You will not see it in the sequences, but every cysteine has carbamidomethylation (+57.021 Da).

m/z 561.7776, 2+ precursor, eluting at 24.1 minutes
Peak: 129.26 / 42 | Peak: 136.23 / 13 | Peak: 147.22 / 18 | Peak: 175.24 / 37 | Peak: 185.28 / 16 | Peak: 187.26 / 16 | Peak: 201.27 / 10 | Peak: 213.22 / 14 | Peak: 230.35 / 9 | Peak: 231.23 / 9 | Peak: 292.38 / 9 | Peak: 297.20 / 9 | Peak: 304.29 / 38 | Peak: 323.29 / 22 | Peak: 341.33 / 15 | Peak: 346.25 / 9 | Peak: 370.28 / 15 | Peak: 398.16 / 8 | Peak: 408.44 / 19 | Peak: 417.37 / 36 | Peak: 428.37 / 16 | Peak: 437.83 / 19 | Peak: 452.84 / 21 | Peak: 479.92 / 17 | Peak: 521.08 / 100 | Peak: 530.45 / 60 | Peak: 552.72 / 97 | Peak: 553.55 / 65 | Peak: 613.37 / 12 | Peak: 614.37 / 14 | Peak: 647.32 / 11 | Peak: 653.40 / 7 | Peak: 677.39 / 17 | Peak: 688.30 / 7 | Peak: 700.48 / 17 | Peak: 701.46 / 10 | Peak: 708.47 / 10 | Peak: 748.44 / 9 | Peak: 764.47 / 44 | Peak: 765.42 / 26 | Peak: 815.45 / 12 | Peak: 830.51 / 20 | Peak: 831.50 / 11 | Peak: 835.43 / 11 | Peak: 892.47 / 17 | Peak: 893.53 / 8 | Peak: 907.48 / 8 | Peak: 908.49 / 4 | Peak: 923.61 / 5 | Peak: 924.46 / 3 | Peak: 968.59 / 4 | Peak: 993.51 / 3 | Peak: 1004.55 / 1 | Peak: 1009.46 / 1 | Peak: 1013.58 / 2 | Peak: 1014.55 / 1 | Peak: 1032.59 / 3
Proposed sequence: ETQSM[+15.9949]LLER (firm)
Modifications: oxidation on M5
Chemical formula: C45H79N13O18S
Mass error: +1.8 ppm
Explained intensity: 42%
Backbone bonds with an ion: 8 of 8
Order taken from the database: none
Annotation: 175.24 y1, 213.22 b2-H2O, 231.23 b2, 304.29 y2, 341.33 b3-H2O, 417.37 y3, 428.37 b4-H2O, 530.45 y4, 552.72 precursor-H2O^2+, 677.39 y5, 688.30 b6-H2O, 764.47 y6, 765.42 y6 iso1, 892.47 y7, 893.53 y7 iso1, 993.51 y8

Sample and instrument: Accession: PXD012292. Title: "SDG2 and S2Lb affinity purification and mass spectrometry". Taxonomy: Arabidopsis thaliana. Sample conditions: material: seedlings; time: 10 days old. Proteolytic enzyme: trypsin. The data come from Orbitrap Fusion. Fragment masses are of low resolution, good to about 0.5 m/z.